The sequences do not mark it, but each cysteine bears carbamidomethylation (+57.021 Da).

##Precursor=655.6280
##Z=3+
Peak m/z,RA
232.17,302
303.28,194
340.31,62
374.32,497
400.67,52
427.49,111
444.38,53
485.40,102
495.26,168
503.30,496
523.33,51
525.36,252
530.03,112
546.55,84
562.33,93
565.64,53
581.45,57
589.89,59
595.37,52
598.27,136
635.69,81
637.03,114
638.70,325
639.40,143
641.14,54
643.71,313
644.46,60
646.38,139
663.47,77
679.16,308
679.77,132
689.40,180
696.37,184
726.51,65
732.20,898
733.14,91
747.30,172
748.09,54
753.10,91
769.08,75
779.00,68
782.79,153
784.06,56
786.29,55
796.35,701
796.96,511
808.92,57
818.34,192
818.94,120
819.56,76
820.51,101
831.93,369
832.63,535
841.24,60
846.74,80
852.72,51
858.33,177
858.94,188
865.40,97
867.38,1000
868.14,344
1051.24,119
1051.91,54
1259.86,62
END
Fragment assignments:
  232.17 y2
  303.28 y3
  340.31 b7++
  374.32 y4
  485.40 y5-H2O
  495.26 b5
  503.30 y5
  525.36 b11-H3PO4++
  589.89 b12-H3PO4++
  638.70 b12++
  643.71 y12++
  679.16 y13++
  689.40 y7
  696.37 b13++
  732.20 b14++
  747.30 b15-H3PO4++
  782.79 b16-H3PO4++
  796.35 b15++
  818.34 y8
  831.93 b16++
  858.33 b17-H2O++
  867.38 b17++
Top hit: RVPAALAGDS[Phospho]EEDAEAAGR (confident)
Elemental formula: C76H126N25O34P | Theoretical neutral mass: 1963.8637 Da | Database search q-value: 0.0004 | Residues whose order the peaks leave open: R1-A5, G8-E11, G18-R19

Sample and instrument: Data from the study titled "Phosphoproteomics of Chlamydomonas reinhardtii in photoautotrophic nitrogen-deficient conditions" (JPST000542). Conditions of this sample: organism: Chlamydomonas reinhardtii; material: cells; medium: photoautotrophic, nitrogen-deficient, air with 5% CO2. Digested with trypsin. Spectra from LTQ Orbitrap. Fragments were measured at unit resolution, so match them within 0.5 m/z.